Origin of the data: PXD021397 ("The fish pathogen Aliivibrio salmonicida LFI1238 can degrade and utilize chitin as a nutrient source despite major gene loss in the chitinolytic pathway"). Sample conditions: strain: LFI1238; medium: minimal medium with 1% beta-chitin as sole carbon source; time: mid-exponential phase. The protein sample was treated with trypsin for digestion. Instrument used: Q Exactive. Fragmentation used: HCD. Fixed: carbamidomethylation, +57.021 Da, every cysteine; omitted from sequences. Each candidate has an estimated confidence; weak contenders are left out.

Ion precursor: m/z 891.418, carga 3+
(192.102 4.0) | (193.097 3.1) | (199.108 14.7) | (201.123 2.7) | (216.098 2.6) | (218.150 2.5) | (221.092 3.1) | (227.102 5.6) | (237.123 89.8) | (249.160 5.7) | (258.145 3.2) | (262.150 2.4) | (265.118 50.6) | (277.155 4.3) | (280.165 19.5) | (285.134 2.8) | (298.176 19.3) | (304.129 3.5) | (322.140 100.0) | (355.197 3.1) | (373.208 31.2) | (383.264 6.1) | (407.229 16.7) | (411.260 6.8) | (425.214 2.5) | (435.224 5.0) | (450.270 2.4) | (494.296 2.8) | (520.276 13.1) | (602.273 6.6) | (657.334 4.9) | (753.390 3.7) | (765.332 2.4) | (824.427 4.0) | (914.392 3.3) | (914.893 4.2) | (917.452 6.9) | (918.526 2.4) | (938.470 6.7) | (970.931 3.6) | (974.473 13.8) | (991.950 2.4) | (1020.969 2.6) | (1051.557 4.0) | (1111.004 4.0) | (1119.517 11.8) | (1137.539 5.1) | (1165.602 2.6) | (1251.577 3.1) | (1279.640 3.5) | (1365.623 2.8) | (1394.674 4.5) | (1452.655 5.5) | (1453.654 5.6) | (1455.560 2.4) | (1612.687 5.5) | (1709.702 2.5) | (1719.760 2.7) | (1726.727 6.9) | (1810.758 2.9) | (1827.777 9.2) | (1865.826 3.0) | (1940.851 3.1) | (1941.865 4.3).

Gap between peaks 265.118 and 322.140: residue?
Between the peaks lies a gap of 57.022, matching glycine (G), for which the residue mass is 57.021.

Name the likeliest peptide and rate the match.
1. TYGLPTVITNCSNNYGPYHFPEK (confidence 0.95)

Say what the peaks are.
373.208 [y3+]; 520.276 [y4+]; 657.334 [y5+]; 917.452 [y7+]; 974.473 [y8+]; 1137.539 [y9+]; 1251.577 [y10+]; 1365.623 [y11+]; 1452.655 [y12+]; 1612.687 [y13+]; 1726.727 [y14+]; 1827.777 [y15+]; 914.392 [y15++]; 1940.851 [y16+]; 970.931 [y16++]; 1119.517 [y19++]; 265.118 [b2+]; 322.140 [b3+]; 435.224 [b4+]; 258.145 [y2-H2O+]; 355.197 [y3-H2O+]; 1709.702 [y14-NH3+]; 1810.758 [y15-NH3+]; 1111.004 [y19-NH3++]; 304.129 [b3-H2O+]; 237.123 [a2+]; 407.229 [a4+]; 193.097 [int. YG-CO]; 199.108 [int. PT]; 201.123 [int. TV]; 216.098 [int. TN]; 221.092 [int. YG]; 227.102 [int. PE]; 280.165 [int. PTV-H2O]; 285.134 [int. HF]; 298.176 [int. PTV]; 411.260 [int. LPTV]; 914.893 [y15++ isotope]; 1453.654 [y12+ isotope]; 1941.865 [y16+ isotope]

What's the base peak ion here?
Peak m/z 322.140 -> b3+: the first 3 residues (TYG), charge 1+.

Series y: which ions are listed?
y3, y4, y5, y7, y8, y9, y10, y11, y12, y13, y14, y15, y16 and y19.

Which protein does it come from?
dTDP-glucose 4,6-dehydratase (rmlB, B6EPD7), residues 176 to 198.

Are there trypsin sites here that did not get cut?
The peptide contains none.